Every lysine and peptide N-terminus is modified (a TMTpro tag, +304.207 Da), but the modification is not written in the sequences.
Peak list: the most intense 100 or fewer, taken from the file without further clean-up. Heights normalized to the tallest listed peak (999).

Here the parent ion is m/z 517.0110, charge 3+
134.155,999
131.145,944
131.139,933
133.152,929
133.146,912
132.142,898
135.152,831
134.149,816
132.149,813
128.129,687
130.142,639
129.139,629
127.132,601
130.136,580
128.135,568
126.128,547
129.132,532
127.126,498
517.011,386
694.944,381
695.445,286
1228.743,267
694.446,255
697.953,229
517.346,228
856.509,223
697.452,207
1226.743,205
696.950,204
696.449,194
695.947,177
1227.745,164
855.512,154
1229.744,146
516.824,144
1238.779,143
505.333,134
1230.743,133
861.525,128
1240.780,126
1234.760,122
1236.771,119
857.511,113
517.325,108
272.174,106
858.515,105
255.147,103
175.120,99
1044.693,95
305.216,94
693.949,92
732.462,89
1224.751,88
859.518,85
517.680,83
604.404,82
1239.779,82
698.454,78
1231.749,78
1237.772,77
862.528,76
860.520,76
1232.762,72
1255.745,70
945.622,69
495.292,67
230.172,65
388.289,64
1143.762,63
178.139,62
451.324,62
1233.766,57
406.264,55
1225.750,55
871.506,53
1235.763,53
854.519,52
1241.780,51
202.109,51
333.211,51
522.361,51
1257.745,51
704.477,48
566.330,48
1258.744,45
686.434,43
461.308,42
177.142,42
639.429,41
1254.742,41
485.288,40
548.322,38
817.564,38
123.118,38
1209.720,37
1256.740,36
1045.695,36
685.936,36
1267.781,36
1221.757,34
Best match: TVVQLKPR (99%)
Modifications: only the fixed ones; Chemical formula: C58[13C]14H127N15[15N]4O17; Monoisotopic mass: 1548.0008 Da; Explained intensity: 70%; Cleavages seen: 7 of 7; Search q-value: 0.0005; Organism: Mus musculus; Observed mass: 1548.011 Da
Peak annotations:
126.128: reporter
127.126: reporter
127.132: reporter
128.129: reporter
128.135: reporter
129.132: reporter
129.139: reporter
130.136: reporter
130.142: reporter
131.139: reporter
131.145: reporter
132.142: reporter
132.149: reporter
133.146: reporter
133.152: reporter
134.149: reporter
134.155: reporter
135.152: reporter
175.120: y1
255.147: y2-NH3
272.174: y2
305.216: cleaved tag
406.264: b1
505.333: b2
517.011: precursor³⁺
517.346: precursor³⁺ iso1
517.680: precursor³⁺ iso2
604.404: b3
639.429: b6²⁺
704.477: y3
732.462: b4
817.564: y4
945.622: y5
1044.693: y6
1045.695: y6 iso1
1143.762: y7

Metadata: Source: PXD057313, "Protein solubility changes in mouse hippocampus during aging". The sample was prepared from Mus musculus. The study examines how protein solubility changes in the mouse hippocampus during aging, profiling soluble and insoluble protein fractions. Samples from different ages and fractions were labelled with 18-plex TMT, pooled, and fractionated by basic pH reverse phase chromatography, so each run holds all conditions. Sample details: run type: fraction series; material: hippocampus; fraction: 20. Proteins were proteolysed with trypsin. Precursors were fragmented using HCD; instrument: Orbitrap Exploris 480.